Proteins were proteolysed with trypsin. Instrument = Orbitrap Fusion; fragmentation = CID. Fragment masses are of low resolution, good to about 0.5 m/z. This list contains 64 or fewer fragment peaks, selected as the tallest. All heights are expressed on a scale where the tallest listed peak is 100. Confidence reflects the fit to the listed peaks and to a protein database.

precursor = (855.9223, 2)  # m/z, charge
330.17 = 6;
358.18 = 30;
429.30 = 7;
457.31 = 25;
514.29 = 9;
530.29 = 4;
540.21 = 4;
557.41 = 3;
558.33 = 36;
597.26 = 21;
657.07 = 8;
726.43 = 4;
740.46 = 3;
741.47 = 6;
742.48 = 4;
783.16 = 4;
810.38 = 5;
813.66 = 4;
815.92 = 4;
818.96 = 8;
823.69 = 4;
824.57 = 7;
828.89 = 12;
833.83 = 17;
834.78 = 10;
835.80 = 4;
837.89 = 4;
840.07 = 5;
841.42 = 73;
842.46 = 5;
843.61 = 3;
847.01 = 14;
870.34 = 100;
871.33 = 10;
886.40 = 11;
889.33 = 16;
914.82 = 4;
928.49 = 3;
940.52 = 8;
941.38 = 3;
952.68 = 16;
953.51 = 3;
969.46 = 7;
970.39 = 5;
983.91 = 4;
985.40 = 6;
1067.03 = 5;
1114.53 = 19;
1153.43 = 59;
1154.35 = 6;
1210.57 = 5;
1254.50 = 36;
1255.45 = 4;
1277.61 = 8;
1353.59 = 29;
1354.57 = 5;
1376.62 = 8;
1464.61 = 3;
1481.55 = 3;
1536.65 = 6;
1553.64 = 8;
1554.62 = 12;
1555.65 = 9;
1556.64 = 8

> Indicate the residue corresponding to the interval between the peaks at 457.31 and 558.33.
Gap: 101.02 | Match: threonine (T) | Residue mass: 101.05

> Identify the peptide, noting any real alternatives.
(tmt)-QVTPADSGEYVC(cam)R
Confidence in the match: 0.99

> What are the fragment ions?
- y4, 597.26
- y7, 870.34
- y10, 1153.43
- y11, 1254.50
- y12, 1353.59
- b1, 358.18
- b2, 457.31
- b3, 558.33
- b6, 841.42
- b7, 928.49
- b9, 1114.53
- b10, 1277.61
- b11, 1376.62
- b12, 1536.65
- b3-H2O, 540.21
- a1, 330.17
- a2, 429.30
- a3, 530.29
- parent-H2O++, 847.01
- b6 13C, 842.46
- y7 13C, 871.33
- y10 13C, 1154.35
- y11 13C, 1255.45
- y12 13C, 1354.57

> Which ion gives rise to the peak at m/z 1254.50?
That's y11 at m/z 1254.50, in other words the last 11 residues (TPADSGEYVCR), charge 1+.

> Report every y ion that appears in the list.
y4, y7, y10, y11 and y12.

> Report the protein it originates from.
Basement membrane-specific heparan sulfate proteoglycan core protein (HSPG2, P98160), residues 2492 to 2504.

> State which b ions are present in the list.
b1, b2, b3, b6, b7, b9, b10, b11 and b12.